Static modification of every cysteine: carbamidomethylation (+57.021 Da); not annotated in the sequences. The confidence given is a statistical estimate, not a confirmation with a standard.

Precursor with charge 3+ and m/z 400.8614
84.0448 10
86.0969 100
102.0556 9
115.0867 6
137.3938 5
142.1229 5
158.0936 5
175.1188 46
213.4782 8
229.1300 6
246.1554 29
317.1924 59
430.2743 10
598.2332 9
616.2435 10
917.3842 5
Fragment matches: y1 = 175.1188; y2 = 246.1554; y3 = 317.1924; y4 = 430.2743; y1-NH3 = 158.0936; y2-NH3 = 229.1300; immonium E-H2O = 84.0448; immonium L/I = 86.0969; immonium E = 102.0556
ID: HVMECNLAAR
Posterior probability: 0.90
Molecular formula: C48H81N17O15S2
Matched intensity: 85%
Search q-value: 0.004
Precursor neutral mass: 1199.562 Da

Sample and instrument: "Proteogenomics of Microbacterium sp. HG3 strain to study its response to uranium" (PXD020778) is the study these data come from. Sampled organism(s): Microbacterium sp. Sample conditions: strain: HG3. The enzyme used for digestion was trypsin. Mass spectrometer used: Q Exactive HF.